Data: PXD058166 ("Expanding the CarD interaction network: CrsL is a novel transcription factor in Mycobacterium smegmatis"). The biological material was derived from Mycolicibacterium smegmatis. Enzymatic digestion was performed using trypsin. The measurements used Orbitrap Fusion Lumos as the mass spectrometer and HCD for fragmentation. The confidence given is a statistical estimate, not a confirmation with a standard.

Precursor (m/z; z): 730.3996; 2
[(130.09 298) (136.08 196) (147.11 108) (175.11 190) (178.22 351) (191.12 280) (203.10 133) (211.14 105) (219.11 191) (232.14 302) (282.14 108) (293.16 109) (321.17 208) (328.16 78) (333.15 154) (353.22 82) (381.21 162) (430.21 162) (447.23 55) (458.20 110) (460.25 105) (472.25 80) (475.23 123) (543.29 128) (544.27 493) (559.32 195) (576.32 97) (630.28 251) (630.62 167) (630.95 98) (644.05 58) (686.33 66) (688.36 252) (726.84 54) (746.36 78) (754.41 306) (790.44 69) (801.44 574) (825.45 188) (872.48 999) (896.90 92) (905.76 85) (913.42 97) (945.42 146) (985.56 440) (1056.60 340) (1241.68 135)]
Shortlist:
#1 AFGQAIALEVIDGR: 99%
Modifications: none; Molecular formula: C65H106N18O20; Calculated mass: 1458.7831 Da; Error: +1.1 ppm; Explained intensity: 46%; Backbone bonds with an ion: 9 of 13; Protein match: ABC-type molybdenum transport system, ATPase component (MSMEG_1046, A0QRA5); Protein positions: 252-265; Organism: Mycolicibacterium smegmatis; Order not fixed by the main ion series: A1-F2, G3-Q4, I11-D12, G13-R14
Explained peaks: 191.12 a2, 219.11 b2, 232.14 y2, 333.15 internal FGQ, 458.20 b5-NH3, 460.25 y4, 475.23 b5, 559.32 y5, 688.36 y6, 801.44 y7, 872.48 y8, 985.56 y9, 1056.60 y10, 1241.68 y12